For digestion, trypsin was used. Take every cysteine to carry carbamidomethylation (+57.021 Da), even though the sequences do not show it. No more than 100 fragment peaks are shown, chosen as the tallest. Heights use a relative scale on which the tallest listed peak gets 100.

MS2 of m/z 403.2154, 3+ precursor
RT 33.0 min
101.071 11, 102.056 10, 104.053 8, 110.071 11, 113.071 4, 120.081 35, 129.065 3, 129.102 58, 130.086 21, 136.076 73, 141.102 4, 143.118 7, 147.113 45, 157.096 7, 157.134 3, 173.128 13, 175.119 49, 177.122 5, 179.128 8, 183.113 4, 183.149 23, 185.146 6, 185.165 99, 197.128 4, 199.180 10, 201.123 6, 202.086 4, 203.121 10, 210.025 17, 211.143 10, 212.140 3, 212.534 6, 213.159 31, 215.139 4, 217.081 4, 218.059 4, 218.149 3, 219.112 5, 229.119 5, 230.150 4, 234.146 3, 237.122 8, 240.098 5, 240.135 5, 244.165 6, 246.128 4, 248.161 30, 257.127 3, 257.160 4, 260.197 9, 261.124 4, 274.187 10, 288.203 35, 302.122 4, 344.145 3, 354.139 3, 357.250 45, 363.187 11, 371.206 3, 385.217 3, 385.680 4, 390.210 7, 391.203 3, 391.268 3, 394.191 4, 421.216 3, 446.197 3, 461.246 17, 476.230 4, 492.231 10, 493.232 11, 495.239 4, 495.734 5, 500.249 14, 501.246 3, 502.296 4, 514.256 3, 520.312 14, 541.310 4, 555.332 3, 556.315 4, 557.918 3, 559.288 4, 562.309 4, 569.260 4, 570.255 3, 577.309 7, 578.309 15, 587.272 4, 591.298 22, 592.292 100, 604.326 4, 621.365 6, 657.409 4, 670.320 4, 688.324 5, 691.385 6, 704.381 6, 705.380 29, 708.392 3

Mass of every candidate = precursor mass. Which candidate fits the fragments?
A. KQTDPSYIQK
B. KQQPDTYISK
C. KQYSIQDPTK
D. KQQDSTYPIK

Candidate D: KQQDSTYPIK. Totals of matched b and y ions: 3 for A, 4 for B, 3 for C and 12 for D.

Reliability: 99%
Annotation: y1 at 147.113, y2 at 260.197, y3 at 357.250, y3^2 at 179.128, y4 at 520.312, y5 at 621.365, y6 at 708.392, b2 at 257.160, b3 at 385.217, b4 at 500.249, b5 at 587.272, b6 at 688.324, y1-18 at 129.102, y1-17 at 130.086, y5-17 at 604.326, b2-17 at 240.135, b2-18^2 at 120.081, b5-18 at 569.260, b5-17 at 570.255, b6-18 at 670.320, imm Q at 101.071, imm Y at 136.076
Likely interfering peptide: VLVEDTK, 2+, precursor 402.23. Ions: b2 at 213.159, y2 at 248.161, y3 at 363.187, y4 at 492.231, y5 at 591.298, y6 at 704.381